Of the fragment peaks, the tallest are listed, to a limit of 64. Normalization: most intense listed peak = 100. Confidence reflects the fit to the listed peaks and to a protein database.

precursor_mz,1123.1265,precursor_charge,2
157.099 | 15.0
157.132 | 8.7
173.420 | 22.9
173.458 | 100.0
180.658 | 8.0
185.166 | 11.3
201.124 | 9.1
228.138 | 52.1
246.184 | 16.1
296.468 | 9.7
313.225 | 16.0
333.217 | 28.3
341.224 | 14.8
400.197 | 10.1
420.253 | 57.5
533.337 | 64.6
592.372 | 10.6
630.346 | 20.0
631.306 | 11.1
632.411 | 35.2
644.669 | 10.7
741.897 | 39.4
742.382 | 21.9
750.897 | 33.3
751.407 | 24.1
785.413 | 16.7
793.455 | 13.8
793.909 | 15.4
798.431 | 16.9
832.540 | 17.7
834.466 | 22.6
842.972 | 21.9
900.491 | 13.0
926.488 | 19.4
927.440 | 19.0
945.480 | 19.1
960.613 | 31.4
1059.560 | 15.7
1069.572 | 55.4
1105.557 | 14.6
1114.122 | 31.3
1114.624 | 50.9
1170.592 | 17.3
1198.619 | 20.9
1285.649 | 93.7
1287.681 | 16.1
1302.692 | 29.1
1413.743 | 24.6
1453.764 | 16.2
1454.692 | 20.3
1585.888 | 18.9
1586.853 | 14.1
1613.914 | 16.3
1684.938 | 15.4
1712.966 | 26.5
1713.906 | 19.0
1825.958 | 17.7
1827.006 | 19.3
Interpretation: GVAINTLREDTDKSIVLSSVK (prob. 50%); GVAINTLREDTDKSIVISSVK (prob. 50%)
The sequence fits with Ile and with Leu.
Precursor neutral mass: 2244.238 Da
Ion assignments, taking the likeliest candidate: 246.184: y2 +VK; 333.217: y3 +S; 420.253: y4 +S; 533.337: y5 +L; 632.411: y6 +V; 832.540: y8 +SI; 960.613: y9 +K; 157.099: b2 +GV; 228.138: b3 +A; 341.224: b4 +I; 1069.572: b10; 1285.649: b12 +TD; 1413.743: b13 +K; 750.897: b14^2+ +S; 1712.966: b16 +IV; 741.897: b14-H2O^2+; 742.382: b14-NH3^2+; 798.431: b15-H2O^2+; 313.225: a4; 1684.938: a16; 1114.122: prec-H2O^2+; 1114.624: prec-NH3^2+; 201.124: int. SI

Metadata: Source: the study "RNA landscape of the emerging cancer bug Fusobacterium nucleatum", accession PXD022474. Sampled organism(s): Fusobacterium nucleatum subsp. nucleatum ATCC 23726. The sample: strain: ATCC 23726. Digestion protease: trypsin. Measured on Orbitrap Fusion (HCD).